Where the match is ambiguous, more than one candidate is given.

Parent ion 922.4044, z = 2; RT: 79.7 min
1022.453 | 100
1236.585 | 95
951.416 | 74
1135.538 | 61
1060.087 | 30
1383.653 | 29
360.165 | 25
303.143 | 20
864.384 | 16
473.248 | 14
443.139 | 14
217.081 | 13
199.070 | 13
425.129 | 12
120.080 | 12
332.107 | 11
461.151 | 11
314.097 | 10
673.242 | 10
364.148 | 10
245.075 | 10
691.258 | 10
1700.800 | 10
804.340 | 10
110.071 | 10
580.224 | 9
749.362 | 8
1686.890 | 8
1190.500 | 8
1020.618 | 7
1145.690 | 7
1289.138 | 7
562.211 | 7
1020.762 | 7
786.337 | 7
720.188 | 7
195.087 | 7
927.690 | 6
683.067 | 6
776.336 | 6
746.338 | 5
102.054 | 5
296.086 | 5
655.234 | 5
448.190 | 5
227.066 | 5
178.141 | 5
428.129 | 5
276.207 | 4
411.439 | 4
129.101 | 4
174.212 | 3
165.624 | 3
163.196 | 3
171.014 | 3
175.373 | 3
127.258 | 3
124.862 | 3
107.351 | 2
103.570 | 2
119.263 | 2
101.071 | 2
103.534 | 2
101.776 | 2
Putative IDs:
* EDSEFTLASDFEIGHF - 99%
PTMs: none
Share of listed intensity explained: 70%
Bonds covered: 12 of 15
Organism: Bos taurus
Measured neutral mass: 1842.794 Da
Residues the ladder does not order: E1-D2, F11-E12, H15-F16
Peaks accounted for: 102.054 (a1), 110.071 (H immonium), 120.080 (F immonium), 195.087 (int(GH)), 217.081 (a2), 227.066 (b2-H2O), 245.075 (b2), 303.143 (y2), 314.097 (b3-H2O), 332.107 (b3), 360.165 (y3), 364.148 (int(SEF)), 443.139 (b4-H2O), 461.151 (b4), 473.248 (y4), 691.258 (b6-H2O), 749.362 (y6), 804.340 (b7-H2O), 864.384 (y7), 951.416 (y8), 1022.453 (y9), 1135.538 (y10), 1236.585 (y11), 1383.653 (y12)

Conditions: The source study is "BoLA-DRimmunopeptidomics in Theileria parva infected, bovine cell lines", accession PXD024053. The sample was sourced from Bos taurus. There was no protease digestion in this experiment.